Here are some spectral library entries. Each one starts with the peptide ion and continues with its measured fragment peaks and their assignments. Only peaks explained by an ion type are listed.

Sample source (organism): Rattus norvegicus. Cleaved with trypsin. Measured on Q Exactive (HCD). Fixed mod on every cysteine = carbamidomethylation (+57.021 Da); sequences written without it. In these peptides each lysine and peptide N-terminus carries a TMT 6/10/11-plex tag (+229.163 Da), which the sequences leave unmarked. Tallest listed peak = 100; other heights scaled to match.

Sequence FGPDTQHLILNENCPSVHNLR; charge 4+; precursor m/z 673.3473
110.0712: 77 "immonium H", 133.0430: 22 "immonium C(cam)", 175.1188: 11 "y1", 199.1802: 10 "internal LI-28"
227.1745: 7 "internal LI", 230.1692: 13 "tag ion", 251.1497: 8 "internal HL", 252.1083: 7 "internal HN"
270.1552: 11 "y4(2+)", 288.2019: 8 "y2", 365.1911: 8 "internal HNL", 402.2453: 18 "y3"
411.7319: 10 "y7(2+)", 434.2592: 14 "b2", 498.2439: 7 "b7-17(2+)", 506.7554: 98 "b7(2+)"
539.3038: 48 "y4", 563.2971: 63 "b8(2+)", 619.8392: 38 "b9(2+)", 638.3717: 20 "y5"
646.3388: 47 "b4", 676.3799: 14 "b10(2+)", 725.4042: 29 "y6", 733.4019: 10 "b11(2+)"
733.9032: 13 "b11(2+) isotope", 747.3875: 14 "b5", 797.9235: 9 "b12(2+)", 798.4256: 12 "b12(2+) isotope"
804.4446: 7 "y7-18", 805.4320: 9 "y7-17", 822.4564: 100 "y7", 847.4492: 12 "a6"
857.4321: 7 "b6-18", 875.4442: 86 "b6", 982.4841: 11 "y8", 1012.5073: 11 "b7"
1096.5312: 8 "y9"
Confidence in the match: 99%

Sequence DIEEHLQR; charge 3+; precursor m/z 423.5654
102.0552: 25 "immonium E", 110.0715: 100 "immonium H", 112.0871: 4 "immonium R-17", 158.0923: 4 "y1-17"
175.1188: 31 "y1", 223.1550: 5 "internal HL-28", 230.1700: 8 "tag ion", 242.1496: 5 "internal LQ"
249.0978: 10 "internal EH-18", 251.1499: 6 "internal HL", 267.1084: 5 "internal EH", 277.1635: 23 "y4(2+)"
286.1506: 10 "y2-17", 303.1772: 26 "y2", 332.6795: 4 "y5-18(2+)", 345.1967: 43 "b1"
399.2346: 4 "y3-17", 416.2611: 53 "y3", 417.5605: 4 "parent-18(3+)", 427.2155: 9 "b5(2+)"
430.2858: 13 "a2", 458.2806: 30 "b2", 553.3198: 18 "y4", 559.3281: 11 "a3"
587.3230: 42 "b3", 682.3618: 8 "y5", 688.3702: 15 "a4", 716.3654: 35 "b4"
811.4045: 5 "y6"
Confidence in the match: 99%

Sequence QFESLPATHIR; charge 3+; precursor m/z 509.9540
102.0549: 4 "immonium E", 110.0712: 6 "immonium H", 120.0807: 9 "immonium F", 141.1021: 9 "internal PA-28"
169.0970: 7 "internal PA", 175.1188: 14 "y1", 230.1699: 9 "tag ion", 239.1129: 4 "internal TH"
251.1498: 3 "internal HI", 263.6578: 3 "y4(2+)", 288.2027: 7 "y2", 330.2330: 6 "a1"
338.6973: 6 "y6-18(2+)", 347.7029: 16 "y6(2+)", 358.2281: 30 "b1", 407.2032: 8 "internal PATH"
408.2347: 5 "y3-17", 425.2609: 9 "y3", 477.3007: 5 "a2", 488.2703: 3 "b2-17"
505.2963: 26 "b2", 520.2882: 5 "internal PATHI", 526.3083: 26 "y4", 579.3363: 4 "y5-18"
597.3460: 33 "y5", 606.3448: 8 "a3", 634.3383: 53 "b3", 676.3899: 4 "y6-18"
677.3740: 10 "b10(2+)", 693.3763: 17 "a4", 694.3981: 100 "y6", 703.3604: 33 "b4-18"
721.3707: 71 "b4", 806.4612: 9 "a5", 816.4453: 4 "b5-18", 834.4536: 9 "b5"
Confidence in the match: 99%

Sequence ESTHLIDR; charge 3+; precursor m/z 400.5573
110.0715: 100 "immonium H", 112.0871: 2 "immonium R-17", 158.0924: 5 "y1-17", 175.1188: 39 "y1"
199.1803: 6 "internal LI-28", 223.1551: 4 "internal HL-28", 227.1748: 2 "internal LI", 229.1179: 2 "internal ID"
230.1700: 7 "tag ion", 251.1498: 3 "internal HL", 273.1190: 10 "y2-17", 290.1458: 7 "y2"
327.1896: 6 "y5(2+)", 331.2177: 3 "a1", 333.6736: 5 "b4-18(2+)", 342.6786: 6 "b4(2+)"
359.2122: 11 "b1", 386.2015: 2 "y3-17", 403.2296: 25 "y3", 418.2498: 4 "a2"
428.2334: 3 "b2-18", 446.2443: 19 "b2", 516.3138: 31 "y4", 519.2970: 14 "a3"
529.2814: 13 "b3-18", 547.2919: 31 "b3", 653.3723: 4 "y5", 656.3534: 3 "a4"
684.3510: 5 "b4"
Confidence in the match: 99%